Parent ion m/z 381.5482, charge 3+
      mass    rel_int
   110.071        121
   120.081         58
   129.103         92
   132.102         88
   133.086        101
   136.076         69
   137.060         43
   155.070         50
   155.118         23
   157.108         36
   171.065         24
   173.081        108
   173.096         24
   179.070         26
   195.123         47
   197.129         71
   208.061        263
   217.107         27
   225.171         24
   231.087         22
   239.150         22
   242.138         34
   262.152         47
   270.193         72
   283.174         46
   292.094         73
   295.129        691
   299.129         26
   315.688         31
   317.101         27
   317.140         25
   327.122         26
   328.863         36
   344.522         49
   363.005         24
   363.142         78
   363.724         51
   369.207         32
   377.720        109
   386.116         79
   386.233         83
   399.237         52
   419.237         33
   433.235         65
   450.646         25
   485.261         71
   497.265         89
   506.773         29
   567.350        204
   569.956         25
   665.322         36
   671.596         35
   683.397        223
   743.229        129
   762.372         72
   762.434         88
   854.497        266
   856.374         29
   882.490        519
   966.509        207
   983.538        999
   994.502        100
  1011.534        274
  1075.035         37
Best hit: RLEQRAQEL (very strong, 99%)
Calculated mass: 1141.6204 Da; Bond coverage: 6 of 8; Protein's organism: Homo sapiens
Assigned peaks: y(1) = 132.102; b(2) = 270.193; b(6)-17(2+) = 369.207; b(6)(2+) = 377.720; b(3) = 399.237; b(7)-17(2+) = 433.235; b(8)-18(2+) = 497.265; b(5) = 683.397; a(7) = 854.497; b(7) = 882.490; a(8) = 983.538; b(8)-17 = 994.502; b(8) = 1011.534

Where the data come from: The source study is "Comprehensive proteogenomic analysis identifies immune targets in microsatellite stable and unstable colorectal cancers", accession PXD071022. Organism of origin: Homo sapiens. Sample details: material: primary tumor tissue (colon); clinical group: mucinous adenocarcinoma; extract: HLA class I peptides (W6/32 immunoprecipitation). A protease was not used on the sample before the peptides were measured. For these measurements the instrument was Orbitrap Ascend.